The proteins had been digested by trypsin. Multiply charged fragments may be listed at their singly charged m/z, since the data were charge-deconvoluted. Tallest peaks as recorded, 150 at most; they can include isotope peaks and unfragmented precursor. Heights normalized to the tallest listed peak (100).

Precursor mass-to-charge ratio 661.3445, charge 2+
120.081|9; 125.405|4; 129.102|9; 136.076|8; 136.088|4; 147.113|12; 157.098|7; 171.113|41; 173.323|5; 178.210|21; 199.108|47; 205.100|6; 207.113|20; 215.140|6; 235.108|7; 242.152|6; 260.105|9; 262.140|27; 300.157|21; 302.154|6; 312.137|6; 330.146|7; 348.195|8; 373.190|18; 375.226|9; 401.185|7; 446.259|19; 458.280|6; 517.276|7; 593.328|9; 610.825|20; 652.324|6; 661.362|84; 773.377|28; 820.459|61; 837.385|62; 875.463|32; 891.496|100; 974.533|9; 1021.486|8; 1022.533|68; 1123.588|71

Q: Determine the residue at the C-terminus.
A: Lysine, i.e. K.

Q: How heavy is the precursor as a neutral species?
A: The m/z less the proton mass (1.00728), all multiplied by 2, is 1320.674 Da.

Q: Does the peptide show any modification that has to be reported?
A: No, none to report.

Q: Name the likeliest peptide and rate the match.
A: TPTMAGGLFAIDK 99%

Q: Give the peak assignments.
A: {"147.113": "y1", "262.140": "y2", "375.226": "y3", "446.259": "y4", "593.328": "y5", "820.459": "y8", "891.496": "y9", "1022.533": "y10", "1123.588": "y11", "610.825": "y12^2", "199.108": "b2", "300.157": "b3", "129.102": "y1-18", "171.113": "a2", "260.105": "int(MAG)", "312.137": "int(PTM-18)", "330.146": "int(PTM)", "401.185": "int(PTMA)", "120.081": "imm(F)"}

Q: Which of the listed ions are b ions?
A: b2 and b3.

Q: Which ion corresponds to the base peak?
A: The peak at m/z 891.496 is the ion y9, which here means the last 9 residues (AGGLFAIDK), charge 1+.